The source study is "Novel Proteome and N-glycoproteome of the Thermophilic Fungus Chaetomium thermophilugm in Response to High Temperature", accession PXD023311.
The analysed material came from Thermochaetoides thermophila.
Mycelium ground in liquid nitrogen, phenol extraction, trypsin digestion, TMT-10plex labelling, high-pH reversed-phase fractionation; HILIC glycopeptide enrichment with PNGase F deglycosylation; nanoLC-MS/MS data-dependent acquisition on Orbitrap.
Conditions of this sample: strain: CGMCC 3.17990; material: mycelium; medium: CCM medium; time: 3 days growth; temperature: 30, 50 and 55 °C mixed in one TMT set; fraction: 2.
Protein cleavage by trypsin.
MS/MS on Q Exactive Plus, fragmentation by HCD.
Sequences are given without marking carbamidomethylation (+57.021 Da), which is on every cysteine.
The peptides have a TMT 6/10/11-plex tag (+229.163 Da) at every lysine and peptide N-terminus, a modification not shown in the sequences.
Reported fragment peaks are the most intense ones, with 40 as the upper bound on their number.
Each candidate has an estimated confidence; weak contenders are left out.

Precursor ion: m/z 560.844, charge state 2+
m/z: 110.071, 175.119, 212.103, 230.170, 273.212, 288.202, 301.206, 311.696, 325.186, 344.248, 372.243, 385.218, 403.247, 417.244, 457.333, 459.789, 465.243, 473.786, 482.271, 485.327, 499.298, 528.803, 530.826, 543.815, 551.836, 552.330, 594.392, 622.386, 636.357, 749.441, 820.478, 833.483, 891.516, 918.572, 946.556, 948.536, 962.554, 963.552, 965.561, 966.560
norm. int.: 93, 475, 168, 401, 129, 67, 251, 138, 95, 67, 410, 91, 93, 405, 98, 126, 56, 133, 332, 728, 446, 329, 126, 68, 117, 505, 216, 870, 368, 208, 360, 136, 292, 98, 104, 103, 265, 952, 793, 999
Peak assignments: imm H 110.071, y1+ 175.119, int PN 212.103, tag ion 230.170, a1+ 273.212, y2+ 288.202, b1+ 301.206, b4++ 311.696, int PNI 325.186, a2+ 344.248, b2+ 372.243, y3-NH3+ 385.218, b6++ 417.244, a3+ 457.333, b7++ 473.786, y4-NH3+ 482.271, b3+ 485.327, y4+ 499.298, prec-H2O++ 551.836, prec-NH3++ 552.330, a4+ 594.392, b4+ 622.386, y5+ 636.357, y6+ 749.441, y7+ 820.478, b6+ 833.483
What it could be:
- AAIHPNIR	almost certain, 99%
Formula: C47[13C]4H86N15[15N]O12
Calculated monoisotopic mass: 1119.6716 Da
Matched intensity: 62%
Bonds covered: 6 of 7
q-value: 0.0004
Source protein: Aminopeptidase (CTHT_0067310, G0SGR7)
Residues: 706-713
Organism: Chaetomium thermophilum
Stretches of unproven order: P5-N6